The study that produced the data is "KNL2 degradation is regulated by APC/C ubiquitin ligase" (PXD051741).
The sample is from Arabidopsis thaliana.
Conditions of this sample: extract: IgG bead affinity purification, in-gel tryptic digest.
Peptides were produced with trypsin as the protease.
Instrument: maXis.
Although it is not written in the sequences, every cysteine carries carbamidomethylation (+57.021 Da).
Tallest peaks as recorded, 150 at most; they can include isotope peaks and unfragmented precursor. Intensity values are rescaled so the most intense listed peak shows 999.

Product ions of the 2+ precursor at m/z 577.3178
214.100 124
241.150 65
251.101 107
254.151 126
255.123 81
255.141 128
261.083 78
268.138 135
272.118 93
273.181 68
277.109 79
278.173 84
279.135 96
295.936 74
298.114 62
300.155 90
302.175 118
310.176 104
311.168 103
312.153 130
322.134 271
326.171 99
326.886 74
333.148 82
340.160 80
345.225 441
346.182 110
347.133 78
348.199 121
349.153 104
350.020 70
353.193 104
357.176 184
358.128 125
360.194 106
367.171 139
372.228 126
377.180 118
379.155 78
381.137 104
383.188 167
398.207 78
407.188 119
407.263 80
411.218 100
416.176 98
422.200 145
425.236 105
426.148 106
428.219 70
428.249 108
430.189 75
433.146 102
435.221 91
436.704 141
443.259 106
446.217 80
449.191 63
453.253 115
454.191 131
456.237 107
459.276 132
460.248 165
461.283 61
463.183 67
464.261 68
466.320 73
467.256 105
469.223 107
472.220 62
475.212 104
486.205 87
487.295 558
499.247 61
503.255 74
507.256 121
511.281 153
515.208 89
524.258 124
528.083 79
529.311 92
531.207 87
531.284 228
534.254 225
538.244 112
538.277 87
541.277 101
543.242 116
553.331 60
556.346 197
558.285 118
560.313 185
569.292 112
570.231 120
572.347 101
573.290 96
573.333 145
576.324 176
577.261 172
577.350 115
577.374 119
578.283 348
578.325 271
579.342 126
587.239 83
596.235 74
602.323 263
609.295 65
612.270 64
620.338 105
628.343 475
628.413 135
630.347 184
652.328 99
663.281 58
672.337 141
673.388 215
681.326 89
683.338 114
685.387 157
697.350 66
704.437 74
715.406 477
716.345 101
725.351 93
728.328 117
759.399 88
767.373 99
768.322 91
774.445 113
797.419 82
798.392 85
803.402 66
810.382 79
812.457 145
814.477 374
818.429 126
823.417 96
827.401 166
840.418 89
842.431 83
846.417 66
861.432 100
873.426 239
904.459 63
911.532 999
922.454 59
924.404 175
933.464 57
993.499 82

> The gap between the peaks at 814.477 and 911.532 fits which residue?
gap=97.055; residue=proline (P); residue mass=97.053

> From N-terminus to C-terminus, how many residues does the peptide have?
Peptide length = 10 residues.

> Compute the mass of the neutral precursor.
1152.621 Da, the result of (m/z minus 1.00728) times 2.

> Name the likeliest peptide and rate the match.
QNPVLDQIAR
Reliability: 0.99
Other candidates: nothing close

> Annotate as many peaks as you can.
487.295 y4 | 602.323 y5 | 715.406 y6 | 814.477 y7 | 911.532 y8 | 340.160 b3 | 422.200 b4-NH3

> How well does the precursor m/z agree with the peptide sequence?
From the calculated m/z, 577.3198, an error of -3.5 ppm follows.

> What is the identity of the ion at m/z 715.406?
The peak at m/z 715.406 comes from y6, that is, the last 6 residues (LDQIAR), charge 1+.

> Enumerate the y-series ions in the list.
y4, y5, y6, y7 and y8.